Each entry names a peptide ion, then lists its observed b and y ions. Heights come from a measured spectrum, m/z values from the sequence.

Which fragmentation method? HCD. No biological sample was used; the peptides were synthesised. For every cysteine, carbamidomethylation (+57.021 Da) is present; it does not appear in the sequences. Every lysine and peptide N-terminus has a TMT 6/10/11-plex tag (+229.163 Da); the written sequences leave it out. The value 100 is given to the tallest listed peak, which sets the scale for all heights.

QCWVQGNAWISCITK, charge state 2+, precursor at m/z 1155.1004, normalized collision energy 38
358.23,75 [b1] 376.28,82 [y1] 477.32,74 [y2] 518.26,100 [b2] 590.41,27 [y3]
704.34,85 [b3] 750.44,31 [y4] 803.41,71 [b4] 837.47,80 [y5] 931.47,51 [b5]
950.55,37 [y6] 988.49,18 [b6] 1102.53,36 [b7] 1136.63,26 [y7] 1173.57,31 [b8]
1207.67,13 [y8] 1321.71,7 [y9] 1359.65,10 [b9] 1378.73,16 [y10] 1472.73,8 [b10]

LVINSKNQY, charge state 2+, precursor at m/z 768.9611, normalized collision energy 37
343.25,100 [b1] 442.32,92 [b2] 555.41,38 [b3] 557.37,13 [b6++] 614.39,26 [b7++]
669.45,29 [b4] 678.42,20 [b8++] 756.48,14 [b5] 781.44,18 [y4] 868.47,27 [y5]
982.52,40 [y6] 1095.60,38 [y7] 1194.67,31 [y8]

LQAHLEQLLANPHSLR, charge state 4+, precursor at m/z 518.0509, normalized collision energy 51
175.12,36 [y1] 256.65,13 [y4++] 288.20,7 [y2] 305.18,4 [y5++] 340.21,98 [b4++]
343.25,36 [b1] 375.24,39 [y3] 396.75,28 [b5++] 461.27,45 [b6++] 471.31,86 [b2]
512.29,23 [y4] 525.30,28 [b7++] 542.35,100 [b3] 581.84,2 [b8++] 609.35,28 [y5]
679.41,42 [b4] 723.39,5 [y6] 792.49,5 [b5] 794.43,8 [y7] 907.51,4 [y8]
921.54,7 [b6] 1020.59,1 [y9] 1049.59,1 [b7]